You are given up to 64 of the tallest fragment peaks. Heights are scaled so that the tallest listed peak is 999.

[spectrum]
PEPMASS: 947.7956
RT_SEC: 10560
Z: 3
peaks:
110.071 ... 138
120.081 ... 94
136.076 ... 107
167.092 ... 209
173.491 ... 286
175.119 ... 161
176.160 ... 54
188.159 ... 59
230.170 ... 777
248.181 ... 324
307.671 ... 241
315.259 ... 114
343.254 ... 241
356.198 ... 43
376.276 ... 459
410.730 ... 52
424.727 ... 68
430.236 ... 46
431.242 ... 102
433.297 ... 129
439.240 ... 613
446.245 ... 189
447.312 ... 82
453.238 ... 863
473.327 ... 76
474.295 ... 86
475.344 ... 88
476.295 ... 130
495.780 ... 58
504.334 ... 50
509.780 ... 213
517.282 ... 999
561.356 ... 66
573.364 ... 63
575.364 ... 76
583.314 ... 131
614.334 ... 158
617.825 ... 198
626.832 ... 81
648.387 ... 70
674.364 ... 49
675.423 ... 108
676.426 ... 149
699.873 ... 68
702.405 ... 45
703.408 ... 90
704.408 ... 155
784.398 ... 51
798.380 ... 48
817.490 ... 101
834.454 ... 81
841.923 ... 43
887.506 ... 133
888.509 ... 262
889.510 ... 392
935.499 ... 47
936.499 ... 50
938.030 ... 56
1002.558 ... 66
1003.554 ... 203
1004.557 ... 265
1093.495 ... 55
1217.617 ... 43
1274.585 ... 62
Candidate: [TMT6plex]-SEAPPH[Carbamidomethyl]IFSISDNAYQYMLTDR
Probability: 40%
Other possibilities: other (prob. 60%)
Precursor neutral mass: 2840.365 Da
Peak identities: [(110.071, "immonium H"), (120.081, "immonium F"), (136.076, "immonium Y"), (175.119, "y1"), (230.170, "cleaved tag"), (446.245, "b2"), (453.238, "b6²⁺"), (509.780, "b7²⁺"), (517.282, "b3"), (583.314, "b8²⁺"), (614.334, "b4"), (617.825, "b9-H2O²⁺"), (626.832, "b9²⁺"), (674.364, "b10-H2O²⁺"), (784.398, "b12²⁺"), (798.380, "y6"), (1274.585, "y10")]

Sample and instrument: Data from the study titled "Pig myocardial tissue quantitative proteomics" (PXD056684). The sample material stems from Sus scrofa domesticus. Conditions of this sample: strain: Large White; material: myocardial tissue. Protease for the digest: trypsin. Acquired on Orbitrap Fusion with HCD.